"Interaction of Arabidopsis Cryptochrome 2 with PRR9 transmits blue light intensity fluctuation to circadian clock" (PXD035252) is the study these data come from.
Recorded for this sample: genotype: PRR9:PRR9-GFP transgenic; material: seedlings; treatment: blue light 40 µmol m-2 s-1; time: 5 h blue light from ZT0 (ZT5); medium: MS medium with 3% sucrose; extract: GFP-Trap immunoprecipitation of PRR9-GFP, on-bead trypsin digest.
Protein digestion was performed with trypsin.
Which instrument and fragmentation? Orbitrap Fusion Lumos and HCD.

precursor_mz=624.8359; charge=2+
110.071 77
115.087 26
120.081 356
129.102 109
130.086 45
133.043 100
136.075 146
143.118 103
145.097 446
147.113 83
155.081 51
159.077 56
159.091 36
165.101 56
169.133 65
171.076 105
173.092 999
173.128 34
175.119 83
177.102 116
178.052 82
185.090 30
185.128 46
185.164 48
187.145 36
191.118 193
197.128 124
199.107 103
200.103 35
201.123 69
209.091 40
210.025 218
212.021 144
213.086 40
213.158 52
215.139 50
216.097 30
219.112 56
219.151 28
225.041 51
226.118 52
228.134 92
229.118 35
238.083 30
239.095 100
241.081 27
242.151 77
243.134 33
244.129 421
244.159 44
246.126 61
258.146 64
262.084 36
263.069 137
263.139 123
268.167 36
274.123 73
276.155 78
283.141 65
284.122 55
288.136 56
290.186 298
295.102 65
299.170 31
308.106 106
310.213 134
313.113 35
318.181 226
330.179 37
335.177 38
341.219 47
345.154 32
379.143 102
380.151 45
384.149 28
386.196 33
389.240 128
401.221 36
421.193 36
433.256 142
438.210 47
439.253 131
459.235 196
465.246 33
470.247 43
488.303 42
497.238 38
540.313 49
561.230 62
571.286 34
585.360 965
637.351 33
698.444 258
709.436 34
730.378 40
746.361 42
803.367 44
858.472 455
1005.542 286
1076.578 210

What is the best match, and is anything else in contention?
#1 TAAFC(+57.02)IPVLEK (very high, 99%)

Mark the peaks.
* 147.113 = y1
* 276.155 = y2
* 389.240 = y3
* 488.303 = y4
* 585.360 = y5
* 698.444 = y6
* 858.472 = y7
* 1005.542 = y8
* 1076.578 = y9
* 173.092 = b2
* 244.129 = b3
* 129.102 = y1-18
* 130.086 = y1-17
* 258.146 = y2-18
* 155.081 = b2-18
* 226.118 = b3-18
* 145.097 = a2
* 169.133 = int PV-28
* 185.164 = int VL-28
* 191.118 = int AF-28
* 197.128 = int PV
* 213.158 = int VL
* 215.139 = int LE-28
* 219.112 = int AF
* 243.134 = int LE
* 246.126 = int C(+57.02)I-28
* 274.123 = int C(+57.02)I
* 308.106 = int FC(+57.02)
* 310.213 = int IPV
* 379.143 = int AFC(+57.02)
* 421.193 = int FC(+57.02)I
* 439.253 = int PVLE
* 120.081 = imm. F
* 133.043 = imm. C(cam)

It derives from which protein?
DEAD-box ATP-dependent RNA helicase 8 (RH8, Q8RXK6), residues 182 to 192 (not unique: other genes encoding it, 3).

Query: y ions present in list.
y1, y2, y3, y4, y5, y6, y7, y8 and y9.

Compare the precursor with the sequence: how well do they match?
The calculated m/z equals 624.8365; accordingly, the error equals -0.9 ppm.